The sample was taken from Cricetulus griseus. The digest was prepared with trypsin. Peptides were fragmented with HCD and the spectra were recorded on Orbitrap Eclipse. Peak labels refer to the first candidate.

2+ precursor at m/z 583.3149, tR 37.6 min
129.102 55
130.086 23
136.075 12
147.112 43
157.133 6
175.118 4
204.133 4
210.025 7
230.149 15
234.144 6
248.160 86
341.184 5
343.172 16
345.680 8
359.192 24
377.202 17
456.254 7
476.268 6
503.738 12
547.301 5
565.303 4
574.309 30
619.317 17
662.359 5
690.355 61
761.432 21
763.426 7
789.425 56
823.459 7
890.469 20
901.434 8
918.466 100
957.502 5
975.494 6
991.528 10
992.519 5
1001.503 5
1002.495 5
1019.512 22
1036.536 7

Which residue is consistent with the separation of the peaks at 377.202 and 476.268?
For a gap of 99.066, the match is valine (V), with residue mass 99.068.

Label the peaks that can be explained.
147.112: y1, 248.160: y2, 377.202: y3, 476.268: y4, 547.301: y5, 823.459: y7, 343.172: b3, 456.254: b4, 619.317: b5, 690.355: b6, 345.680: b6^2+, 789.425: b7, 918.466: b8, 1019.512: b9, 129.102: y1-H2O, 130.086: y1-NH3, 230.149: y2-H2O, 359.192: y3-H2O, 901.434: b8-NH3, 1001.503: b9-H2O, 1002.495: b9-NH3, 662.359: a6, 761.432: a7, 890.469: a8, 574.309: parent-H2O^2+, 136.075: immonium Y

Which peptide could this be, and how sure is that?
{"RADLYAVETK": "confident"}

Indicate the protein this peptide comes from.
Omega-amidase NIT2 (Nit2, A0A9J7GYQ6), residues 285 to 294.